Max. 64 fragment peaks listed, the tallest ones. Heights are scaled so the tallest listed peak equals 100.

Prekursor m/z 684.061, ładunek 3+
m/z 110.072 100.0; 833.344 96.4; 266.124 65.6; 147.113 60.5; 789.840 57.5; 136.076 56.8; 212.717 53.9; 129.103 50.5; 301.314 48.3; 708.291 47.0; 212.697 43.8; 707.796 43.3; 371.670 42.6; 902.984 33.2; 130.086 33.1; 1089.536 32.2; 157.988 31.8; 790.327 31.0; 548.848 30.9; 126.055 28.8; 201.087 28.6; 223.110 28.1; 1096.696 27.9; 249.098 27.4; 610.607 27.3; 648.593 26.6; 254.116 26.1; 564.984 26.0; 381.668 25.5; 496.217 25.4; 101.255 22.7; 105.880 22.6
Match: HQGQYQLVVSLRPGQLVK
Chance of being right: 0.90
Also possible: -
Formula: C92H152N28O25; Calculated mass: 2049.1483 Da; Backbone bonds with an ion: 5 of 17; Observed mass: 2049.161 Da; Order not shown by the fragments: H1-Q2, G3-Q6, L7-V8, V9-L16
Fragment assignments:
mz,ion
110.072,Imm-H
129.103,y1-18
130.086,y1-17
136.076,Imm-Y
147.113,y1
249.098,b2-17
266.124,b2
371.670,b6^2+
548.848,y10^2+
902.984,b16^2+
1096.696,y10

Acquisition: Sample origin: Homo sapiens. Conditions of this sample: material: articular cartilage; clinical group: normal (Collins grade 0-1); treatment: no treatment; time: 21 days culture; medium: low-glucose phenol red-free DMEM. Proteolysis: trypsin. Instrument: Q Exactive HF-X, HCD.